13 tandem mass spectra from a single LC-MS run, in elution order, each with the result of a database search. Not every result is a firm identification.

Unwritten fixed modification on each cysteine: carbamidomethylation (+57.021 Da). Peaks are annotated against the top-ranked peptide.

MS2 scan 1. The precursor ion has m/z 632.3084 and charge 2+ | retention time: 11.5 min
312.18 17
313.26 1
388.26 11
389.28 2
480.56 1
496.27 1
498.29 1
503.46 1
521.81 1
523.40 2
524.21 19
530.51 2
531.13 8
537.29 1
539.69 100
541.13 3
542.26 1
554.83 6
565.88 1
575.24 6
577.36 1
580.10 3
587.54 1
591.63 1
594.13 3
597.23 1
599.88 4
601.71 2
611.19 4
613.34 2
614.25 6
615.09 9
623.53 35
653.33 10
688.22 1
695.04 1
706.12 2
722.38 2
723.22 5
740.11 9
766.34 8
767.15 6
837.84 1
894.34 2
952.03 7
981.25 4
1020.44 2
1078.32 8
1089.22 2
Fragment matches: y2 = 312.18; y4 = 524.21; y5 = 653.33; y6 = 766.34; y8 = 981.25; y9 = 1078.32; y9^2 = 539.69; y10^2 = 575.24; b6 = 611.19; b7 = 740.11; b10 = 1089.22; b6-NH3 = 594.13; b7-H2O = 722.38; b7-NH3 = 723.22; precursor-H2O^2 = 623.53
Likeliest peptide: NAPSQLEPDHR
Assignment confidence: confident, 99%
Calculated mass: 1262.6004 Da | Source protein: DEAD-box ATP-dependent RNA helicase CshB (cshB, A0A2T5ILC8)

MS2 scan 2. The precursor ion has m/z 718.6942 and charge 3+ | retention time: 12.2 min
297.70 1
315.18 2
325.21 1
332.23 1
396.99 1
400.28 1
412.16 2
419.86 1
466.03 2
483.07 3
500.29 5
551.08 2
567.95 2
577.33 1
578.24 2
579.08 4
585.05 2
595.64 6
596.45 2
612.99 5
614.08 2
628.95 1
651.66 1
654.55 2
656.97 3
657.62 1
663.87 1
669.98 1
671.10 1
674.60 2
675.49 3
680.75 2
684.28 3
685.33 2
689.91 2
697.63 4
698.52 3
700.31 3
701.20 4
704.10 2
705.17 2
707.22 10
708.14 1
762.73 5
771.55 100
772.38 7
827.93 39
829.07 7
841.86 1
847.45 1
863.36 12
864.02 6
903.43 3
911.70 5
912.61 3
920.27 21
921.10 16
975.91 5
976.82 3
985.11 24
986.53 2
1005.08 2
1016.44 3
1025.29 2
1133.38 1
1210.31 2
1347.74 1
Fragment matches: y13^2 = 771.55; y14^2 = 827.93; y15^2 = 863.36; y16^2 = 920.27; y17^2 = 985.11; b5 = 500.29
Likeliest peptide: NAENAIPPYTKNQEHDGKK
Assignment confidence: fairly confident, 90%
Calculated mass: 2153.0501 Da | Source protein: Cell division protein ZapA (C8U37_109130, A0A2T5IKL0)

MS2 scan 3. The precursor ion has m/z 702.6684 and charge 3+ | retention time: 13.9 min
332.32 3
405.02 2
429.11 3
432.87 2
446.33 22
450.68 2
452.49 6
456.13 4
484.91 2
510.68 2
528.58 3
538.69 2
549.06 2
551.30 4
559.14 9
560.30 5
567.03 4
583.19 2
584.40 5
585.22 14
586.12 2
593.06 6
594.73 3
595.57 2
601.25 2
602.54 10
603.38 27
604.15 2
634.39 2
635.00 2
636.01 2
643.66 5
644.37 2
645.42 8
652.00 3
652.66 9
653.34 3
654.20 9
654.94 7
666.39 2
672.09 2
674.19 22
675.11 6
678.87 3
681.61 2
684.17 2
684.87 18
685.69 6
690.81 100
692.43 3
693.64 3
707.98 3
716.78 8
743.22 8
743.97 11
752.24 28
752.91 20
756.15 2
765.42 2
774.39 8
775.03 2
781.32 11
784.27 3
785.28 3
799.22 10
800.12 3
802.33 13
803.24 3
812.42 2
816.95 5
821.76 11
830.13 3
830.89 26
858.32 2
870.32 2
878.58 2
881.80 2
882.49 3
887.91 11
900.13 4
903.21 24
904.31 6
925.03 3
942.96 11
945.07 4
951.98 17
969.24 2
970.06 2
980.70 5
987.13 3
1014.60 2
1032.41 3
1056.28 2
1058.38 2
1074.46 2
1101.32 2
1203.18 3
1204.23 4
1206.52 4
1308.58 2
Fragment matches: y4 = 446.33; y5 = 559.14; y6 = 674.19; y7 = 802.33; y8 = 903.21; y9 = 1032.41; y11 = 1206.52; y12^2 = 654.20; y14^2 = 752.24; y15^2 = 816.95; b7 = 799.22; b10 = 1074.46; b11^2 = 602.54; b12^2 = 652.66; b13^2 = 716.78; b15^2 = 830.89; b16^2 = 887.91; b17^2 = 951.98; y7-H2O = 784.27; y12-H2O^2 = 645.42; b5-H2O = 585.22; b7-H2O = 781.32; b15-H2O^2 = 821.76; b17-H2O^2 = 942.96; b5-H2O iso1 = 586.12; y6 iso1 = 675.11; b7 iso1 = 800.12; y7 iso1 = 803.24; y8 iso1 = 904.31
Likeliest peptide: EKDTEPVTSSETQDINQGK
Assignment confidence: confident, 99%
Calculated mass: 2104.9760 Da | Source protein: Putative Zn-dependent peptidase (C8U37_10732, A0A2T5ILG3)

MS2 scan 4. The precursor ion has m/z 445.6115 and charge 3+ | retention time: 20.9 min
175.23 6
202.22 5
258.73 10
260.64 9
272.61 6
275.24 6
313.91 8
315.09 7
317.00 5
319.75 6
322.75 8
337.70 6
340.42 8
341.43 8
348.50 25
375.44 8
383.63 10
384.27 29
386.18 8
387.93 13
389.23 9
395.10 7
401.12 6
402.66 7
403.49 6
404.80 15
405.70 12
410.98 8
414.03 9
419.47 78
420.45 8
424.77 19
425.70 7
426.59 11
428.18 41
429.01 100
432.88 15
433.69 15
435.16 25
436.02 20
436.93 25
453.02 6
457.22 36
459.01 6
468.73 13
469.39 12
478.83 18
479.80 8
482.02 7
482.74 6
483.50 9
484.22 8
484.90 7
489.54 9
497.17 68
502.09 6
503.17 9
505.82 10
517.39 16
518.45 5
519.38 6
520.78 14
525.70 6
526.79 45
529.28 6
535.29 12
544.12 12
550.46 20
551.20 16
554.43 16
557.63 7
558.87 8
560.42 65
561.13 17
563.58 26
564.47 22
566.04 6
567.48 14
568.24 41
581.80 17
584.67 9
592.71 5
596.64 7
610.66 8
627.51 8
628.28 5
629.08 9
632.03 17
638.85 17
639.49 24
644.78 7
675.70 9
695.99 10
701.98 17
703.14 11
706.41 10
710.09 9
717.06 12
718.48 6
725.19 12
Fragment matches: y5 = 497.17; y9^2 = 433.69; b8^2 = 419.47; y8^2 or b7^2 = 384.27; y6 or b5 = 568.24
Likeliest peptide: KNLIVQAAPPGVK
Assignment confidence: leaning, 75%

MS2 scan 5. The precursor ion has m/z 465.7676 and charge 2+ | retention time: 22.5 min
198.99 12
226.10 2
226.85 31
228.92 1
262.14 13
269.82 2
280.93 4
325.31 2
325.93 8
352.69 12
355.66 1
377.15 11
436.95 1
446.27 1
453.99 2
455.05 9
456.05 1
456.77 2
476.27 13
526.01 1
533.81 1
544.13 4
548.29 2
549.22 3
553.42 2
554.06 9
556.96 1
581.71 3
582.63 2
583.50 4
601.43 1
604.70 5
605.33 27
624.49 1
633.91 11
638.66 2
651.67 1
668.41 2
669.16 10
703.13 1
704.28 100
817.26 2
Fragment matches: y2 = 262.14; y3 = 377.15; y4 = 476.27; y5 = 605.33; y6 = 704.28; y6^2 = 352.69; y7 = 817.26; b2 = 226.85; b3 = 325.93; b4 = 455.05; b5 = 554.06; b6 = 669.16; a2 = 198.99; b4 iso1 = 456.05
Likeliest peptide: LLVEVDSR
Assignment confidence: confident, 99%
Calculated mass: 929.5182 Da | Source protein: GDP-mannose 4,6-dehydratase (gmd, A0A2T5IQ36)

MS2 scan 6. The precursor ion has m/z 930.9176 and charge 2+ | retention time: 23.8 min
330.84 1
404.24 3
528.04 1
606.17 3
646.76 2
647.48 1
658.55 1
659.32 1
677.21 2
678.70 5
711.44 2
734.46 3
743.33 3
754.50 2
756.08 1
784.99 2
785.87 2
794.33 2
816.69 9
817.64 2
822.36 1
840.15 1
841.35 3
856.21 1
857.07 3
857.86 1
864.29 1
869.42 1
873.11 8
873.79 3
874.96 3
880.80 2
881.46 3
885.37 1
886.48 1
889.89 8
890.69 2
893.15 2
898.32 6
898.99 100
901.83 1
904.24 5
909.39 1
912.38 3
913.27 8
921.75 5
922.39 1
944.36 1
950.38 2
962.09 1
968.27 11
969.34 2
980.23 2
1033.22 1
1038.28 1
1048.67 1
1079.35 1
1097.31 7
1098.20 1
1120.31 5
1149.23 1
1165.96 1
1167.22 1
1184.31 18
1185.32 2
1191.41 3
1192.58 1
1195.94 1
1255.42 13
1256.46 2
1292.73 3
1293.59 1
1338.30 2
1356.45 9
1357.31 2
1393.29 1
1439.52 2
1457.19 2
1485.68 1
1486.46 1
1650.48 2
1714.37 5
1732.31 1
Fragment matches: y3 = 404.24; y6 = 794.33; y7 = 881.46; y8 = 968.27; y9 = 1097.31; y10 = 1184.31; y11 = 1255.42; y12 = 1356.45; y12^2 = 678.70; y13^2 = 743.33; y14^2 = 816.69; y15^2 = 873.11; b5 = 606.17; b9 = 980.23; b15 = 1714.37; y12-H2O = 1338.30; precursor-H2O^2 = 921.75; y8 iso1 = 969.34; y9 iso1 = 1098.20; y10 iso1 = 1185.32; y11 iso1 = 1256.46; y12 iso1 = 1357.31
Likeliest peptide: DLFETASESSM(ox)QDKEK
Assignment confidence: confident, 99%
Calculated mass: 1859.8095 Da | Source protein: Oligopeptide transport system permease protein (C8U37_10836, A0A2T5IKX8)

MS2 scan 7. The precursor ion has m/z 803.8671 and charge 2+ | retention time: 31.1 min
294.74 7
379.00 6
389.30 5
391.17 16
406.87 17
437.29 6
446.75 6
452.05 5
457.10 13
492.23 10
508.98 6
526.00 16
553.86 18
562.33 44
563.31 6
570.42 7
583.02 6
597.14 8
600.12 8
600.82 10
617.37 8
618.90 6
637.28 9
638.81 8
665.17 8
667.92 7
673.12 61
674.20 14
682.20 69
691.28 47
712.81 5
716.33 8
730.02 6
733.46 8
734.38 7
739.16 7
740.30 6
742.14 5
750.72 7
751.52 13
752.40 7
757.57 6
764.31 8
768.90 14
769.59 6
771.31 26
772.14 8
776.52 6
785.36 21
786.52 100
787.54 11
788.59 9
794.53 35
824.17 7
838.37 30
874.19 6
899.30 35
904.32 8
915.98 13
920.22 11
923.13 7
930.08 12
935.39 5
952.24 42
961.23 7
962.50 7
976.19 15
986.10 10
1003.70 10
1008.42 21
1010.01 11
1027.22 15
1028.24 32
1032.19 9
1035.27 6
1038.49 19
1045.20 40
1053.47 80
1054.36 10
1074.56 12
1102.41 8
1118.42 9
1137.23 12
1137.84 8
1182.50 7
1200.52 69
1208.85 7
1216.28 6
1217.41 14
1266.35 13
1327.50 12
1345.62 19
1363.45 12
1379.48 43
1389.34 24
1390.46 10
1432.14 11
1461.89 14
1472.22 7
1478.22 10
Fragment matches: y3 = 391.17; y5 = 562.33; y6 = 691.28; y7 = 838.37; y8 = 952.24; y9 = 1053.47; y10 = 1200.52; y10^2 = 600.82; y11 = 1363.45; y11^2 = 682.20; b9 = 1045.20; b10 = 1102.41; b12 = 1345.62; y8-NH3 = 935.39; y10-H2O = 1182.50; b4-H2O = 389.30; b6-H2O = 637.28; b12-H2O = 1327.50; y13-H2O^2 or b7-H2O = 751.52; precursor-H2O^2 = 794.53; y5 iso1 = 563.31; y9 iso1 = 1054.36
Likeliest peptide: SGVYFTNFEGNESR
Assignment confidence: confident, 99%
Calculated mass: 1605.7059 Da | Source protein: DGQHR domain-containing protein (C8U37_10871, A0A2T5IL02)

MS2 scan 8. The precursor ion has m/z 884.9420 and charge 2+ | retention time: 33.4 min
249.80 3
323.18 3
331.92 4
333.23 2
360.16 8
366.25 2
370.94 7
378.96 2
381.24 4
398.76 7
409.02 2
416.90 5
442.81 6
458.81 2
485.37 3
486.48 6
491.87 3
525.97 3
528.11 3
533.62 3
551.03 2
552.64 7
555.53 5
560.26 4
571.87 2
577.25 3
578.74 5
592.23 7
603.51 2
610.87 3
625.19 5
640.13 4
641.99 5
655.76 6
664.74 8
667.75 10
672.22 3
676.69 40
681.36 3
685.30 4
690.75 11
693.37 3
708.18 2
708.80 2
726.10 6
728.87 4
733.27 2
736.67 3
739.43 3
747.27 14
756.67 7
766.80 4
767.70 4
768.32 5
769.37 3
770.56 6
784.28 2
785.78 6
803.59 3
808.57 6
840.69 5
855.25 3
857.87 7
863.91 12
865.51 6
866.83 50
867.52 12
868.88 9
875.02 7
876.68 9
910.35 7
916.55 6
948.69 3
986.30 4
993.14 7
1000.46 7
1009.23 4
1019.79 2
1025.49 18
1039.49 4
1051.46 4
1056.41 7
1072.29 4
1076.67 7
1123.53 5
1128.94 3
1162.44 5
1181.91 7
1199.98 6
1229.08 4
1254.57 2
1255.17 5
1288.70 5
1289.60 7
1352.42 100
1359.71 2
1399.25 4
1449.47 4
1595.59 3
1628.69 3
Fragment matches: y3 = 409.02; y7 = 747.27; y8 = 910.35; y9 = 1025.49; y12 = 1352.42; y12^2 = 676.69; b12 = 1289.60; y12-H2O^2 = 667.75; b7-H2O = 726.10; precursor-NH3^2 = 876.68
Likeliest peptide: ESSLPTEDYPVAAYVK
Assignment confidence: confident, 99%
Calculated mass: 1767.8567 Da | Source protein: Glycine/D-amino acid oxidase-like deaminating enzyme (C8U37_1164, A0A2T5IFT7)

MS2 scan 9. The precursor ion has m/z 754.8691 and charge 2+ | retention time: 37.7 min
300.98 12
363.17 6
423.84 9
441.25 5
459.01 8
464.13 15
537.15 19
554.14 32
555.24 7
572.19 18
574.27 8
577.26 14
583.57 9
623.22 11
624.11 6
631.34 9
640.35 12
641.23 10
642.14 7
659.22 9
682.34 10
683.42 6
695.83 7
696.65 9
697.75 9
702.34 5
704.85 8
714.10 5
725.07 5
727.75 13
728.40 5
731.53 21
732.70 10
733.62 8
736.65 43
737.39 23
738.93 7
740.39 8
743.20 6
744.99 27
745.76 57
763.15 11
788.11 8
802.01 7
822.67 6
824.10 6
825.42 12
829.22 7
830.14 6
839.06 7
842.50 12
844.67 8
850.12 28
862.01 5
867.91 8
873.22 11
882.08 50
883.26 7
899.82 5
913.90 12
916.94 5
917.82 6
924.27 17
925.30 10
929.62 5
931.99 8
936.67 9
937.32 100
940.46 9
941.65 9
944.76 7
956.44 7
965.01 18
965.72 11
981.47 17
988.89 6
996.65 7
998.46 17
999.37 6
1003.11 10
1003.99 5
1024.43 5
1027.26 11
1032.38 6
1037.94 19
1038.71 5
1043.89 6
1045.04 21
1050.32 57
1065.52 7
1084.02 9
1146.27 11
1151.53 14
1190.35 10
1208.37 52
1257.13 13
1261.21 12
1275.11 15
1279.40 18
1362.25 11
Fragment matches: y3 = 363.17; y4 = 464.13; y5 = 577.26; y6 = 763.15; y7 = 850.12; y8 = 937.32; y9 = 1050.32; y10 = 1151.53; y11 = 1208.37; y12 = 1279.40; y12^2 = 640.35; b3 = 300.98; b5 = 459.01; b6 = 572.19; b7 = 659.22; b11 = 1146.27; b13 = 1362.25; y9-H2O = 1032.38; y11-H2O = 1190.35; b6-H2O = 554.14; b10-H2O = 1027.26; precursor-H2O^2 = 745.76; b6-H2O iso1 = 555.24
Likeliest peptide: NDAGTISSWLTESK
Assignment confidence: confident, 99%
Calculated mass: 1507.7155 Da | Source protein: Pseudouridine synthase (C8U37_12715, A0A2T5I9Y5)

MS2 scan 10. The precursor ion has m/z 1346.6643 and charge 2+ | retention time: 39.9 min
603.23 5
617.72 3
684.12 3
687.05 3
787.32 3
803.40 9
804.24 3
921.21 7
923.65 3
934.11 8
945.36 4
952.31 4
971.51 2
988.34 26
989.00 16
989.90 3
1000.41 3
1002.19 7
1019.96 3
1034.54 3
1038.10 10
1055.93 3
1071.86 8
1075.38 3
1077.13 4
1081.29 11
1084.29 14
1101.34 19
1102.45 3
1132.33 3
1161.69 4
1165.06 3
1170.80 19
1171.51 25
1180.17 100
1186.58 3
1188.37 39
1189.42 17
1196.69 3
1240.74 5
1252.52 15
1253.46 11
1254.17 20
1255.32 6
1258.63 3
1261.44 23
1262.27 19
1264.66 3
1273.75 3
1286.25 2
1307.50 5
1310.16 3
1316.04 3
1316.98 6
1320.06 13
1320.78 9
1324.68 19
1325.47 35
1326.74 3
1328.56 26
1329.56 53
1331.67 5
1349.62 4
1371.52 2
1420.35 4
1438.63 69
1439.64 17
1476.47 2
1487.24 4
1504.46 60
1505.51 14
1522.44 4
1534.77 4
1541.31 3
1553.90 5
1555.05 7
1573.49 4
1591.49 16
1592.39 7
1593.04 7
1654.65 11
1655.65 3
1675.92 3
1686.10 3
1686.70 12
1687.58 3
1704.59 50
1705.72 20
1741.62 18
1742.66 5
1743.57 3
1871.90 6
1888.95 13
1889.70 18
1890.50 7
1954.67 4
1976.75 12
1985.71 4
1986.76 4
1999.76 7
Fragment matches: y9 = 988.34; y10 = 1101.34; y11 = 1188.37; y12 = 1325.47; y13 = 1438.63; y15 = 1654.65; y16 = 1741.62; y20^2 = 1081.29; y22^2 = 1180.17; y23^2 = 1261.44; b14 = 1504.46; b15 = 1591.49; b16 = 1704.59; b18 = 1889.70; b19 = 1976.75; b19^2 = 989.00; y10-NH3 = 1084.29; y12-H2O = 1307.50; y18-NH3 = 1985.71; y23-H2O^2 = 1252.52; b15-H2O = 1573.49; b16-H2O = 1686.70; a14 = 1476.47; y10 iso1 = 1102.45; y11 iso1 = 1189.42; y13 iso1 = 1439.64; b14 iso1 = 1505.51; b15 iso1 = 1592.39; y15 iso1 = 1655.65; b16 iso1 = 1705.72; y16 iso1 = 1742.66; b18 iso1 = 1890.50; y18-NH3 iso1 = 1986.76
Likeliest peptide: GIYPTSANFSTDLHSIGQSIQDGQR
Assignment confidence: confident, 99%
Calculated mass: 2691.2889 Da | Source protein: Glucose-6-phosphate isomerase (pgi, A0A2T5IJ61)

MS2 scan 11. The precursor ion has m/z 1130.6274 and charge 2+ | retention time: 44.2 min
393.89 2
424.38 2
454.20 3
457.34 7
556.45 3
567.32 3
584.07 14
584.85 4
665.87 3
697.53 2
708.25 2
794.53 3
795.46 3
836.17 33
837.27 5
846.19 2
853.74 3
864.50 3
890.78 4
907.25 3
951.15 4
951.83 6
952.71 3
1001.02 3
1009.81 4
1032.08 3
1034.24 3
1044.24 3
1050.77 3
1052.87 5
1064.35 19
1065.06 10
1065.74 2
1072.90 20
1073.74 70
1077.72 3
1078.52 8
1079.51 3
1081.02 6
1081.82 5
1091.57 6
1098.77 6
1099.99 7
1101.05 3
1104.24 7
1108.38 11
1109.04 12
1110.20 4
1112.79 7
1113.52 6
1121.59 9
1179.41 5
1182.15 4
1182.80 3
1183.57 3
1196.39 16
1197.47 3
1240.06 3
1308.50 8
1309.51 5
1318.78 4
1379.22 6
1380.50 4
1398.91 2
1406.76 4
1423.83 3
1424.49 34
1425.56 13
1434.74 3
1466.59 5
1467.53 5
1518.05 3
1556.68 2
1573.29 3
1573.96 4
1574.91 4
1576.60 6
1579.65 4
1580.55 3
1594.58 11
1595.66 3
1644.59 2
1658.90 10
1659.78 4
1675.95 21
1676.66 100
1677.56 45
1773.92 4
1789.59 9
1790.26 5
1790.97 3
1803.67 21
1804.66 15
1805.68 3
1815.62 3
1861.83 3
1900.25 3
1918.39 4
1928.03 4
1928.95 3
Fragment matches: y8 = 836.17; y9 = 951.15; y10 = 1064.35; y12 = 1308.50; y14 = 1466.59; y15 = 1579.65; y16 = 1676.66; y17 = 1789.59; b5 = 584.07; b11 = 1196.39; b12 = 1309.51; b13 = 1424.49; b15 = 1594.58; b15-H2O = 1576.60; precursor-H2O^2 = 1121.59; y8 iso1 = 837.27; b11 iso1 = 1197.47; b13 iso1 = 1425.56; y14 iso1 = 1467.53; y15 iso1 = 1580.55; b15 iso1 = 1595.66; y16 iso1 = 1677.56
Likeliest peptide: KTIQIPLSAEDLDGLGYLEGK
Assignment confidence: fairly confident, 90%
Calculated mass: 2259.1998 Da | Source protein: Glucose-6-phosphate isomerase (pgi, A0A2T5IJ61)

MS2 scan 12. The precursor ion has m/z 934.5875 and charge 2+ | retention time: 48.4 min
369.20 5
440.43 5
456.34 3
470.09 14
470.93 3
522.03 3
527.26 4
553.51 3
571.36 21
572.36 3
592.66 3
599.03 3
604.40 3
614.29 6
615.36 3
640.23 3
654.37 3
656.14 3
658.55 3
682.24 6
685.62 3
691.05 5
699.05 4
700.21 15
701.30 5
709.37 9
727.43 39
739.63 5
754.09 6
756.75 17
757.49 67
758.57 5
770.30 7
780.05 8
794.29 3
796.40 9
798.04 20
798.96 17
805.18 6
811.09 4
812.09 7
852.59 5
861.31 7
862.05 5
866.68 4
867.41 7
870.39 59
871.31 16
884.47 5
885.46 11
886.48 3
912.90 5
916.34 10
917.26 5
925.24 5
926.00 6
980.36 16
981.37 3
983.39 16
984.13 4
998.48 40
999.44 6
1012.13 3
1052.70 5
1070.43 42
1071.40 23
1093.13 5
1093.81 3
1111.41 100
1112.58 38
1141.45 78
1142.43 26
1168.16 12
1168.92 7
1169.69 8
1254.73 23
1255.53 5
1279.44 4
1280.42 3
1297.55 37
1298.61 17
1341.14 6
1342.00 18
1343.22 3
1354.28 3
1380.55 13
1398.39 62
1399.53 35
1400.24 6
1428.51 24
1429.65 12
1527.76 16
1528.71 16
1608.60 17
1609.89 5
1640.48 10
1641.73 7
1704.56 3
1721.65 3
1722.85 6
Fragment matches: y4 = 470.09; y6 = 700.21; y7 = 757.49; y8 = 870.39; y9 = 983.39; y10 = 1070.43; y11 = 1141.45; y12 = 1254.73; y14 = 1428.51; y15 = 1527.76; b5 = 527.26; b6 = 614.29; b7 = 727.43; b9 = 885.46; b10 = 998.48; b11 = 1111.41; b13 = 1297.55; b14 = 1398.39; b16 = 1608.60; y6-H2O = 682.24; b7-H2O = 709.37; b9-H2O = 867.41; b10-H2O = 980.36; b14-H2O = 1380.55; a8 = 770.30; y5 or y11^2 = 571.36; y4 iso1 = 470.93; b6 iso1 = 615.36; y6 iso1 = 701.30; y7 iso1 = 758.57; y8 iso1 = 871.31; b9 iso1 = 886.48; b10 iso1 = 999.44; y10 iso1 = 1071.40; b11 iso1 = 1112.58; y11 iso1 = 1142.43; b13 iso1 = 1298.61; b14 iso1 = 1399.53; y14 iso1 = 1429.65; y15 iso1 = 1528.71
Likeliest peptide: VKIVSSIASLIGETPIIK
Assignment confidence: confident, 99%
Calculated mass: 1867.1394 Da | Source protein: Cysteine synthase (C8U37_10336, A0A2T5IP97)

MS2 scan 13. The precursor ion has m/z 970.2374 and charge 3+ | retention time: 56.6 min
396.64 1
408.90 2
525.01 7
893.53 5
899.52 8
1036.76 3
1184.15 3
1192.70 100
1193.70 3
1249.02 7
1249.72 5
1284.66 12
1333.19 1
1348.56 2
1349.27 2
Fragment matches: y21^2 = 1192.70; y22^2 = 1249.02; y23^2 = 1284.66; y24^2 = 1348.56; y24^3 = 899.52
Likeliest peptide: IVQALPTINYLIENNAKVILFSHLGK
Assignment confidence: tentative, 60%

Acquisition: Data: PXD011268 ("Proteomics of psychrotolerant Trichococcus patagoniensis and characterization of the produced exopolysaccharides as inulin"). organism=Trichococcus patagoniensis. Conditions of this sample: strain: DSM 18806T; material: cells; treatment: growth at 0 °C; extract: French press lysate, in-gel tryptic digest; fraction: gel slice c. The digest was prepared with trypsin. The measurements used LTQ Orbitrap as the mass spectrometer and CID for fragmentation. Fragment masses are of low resolution, good to about 0.5 m/z.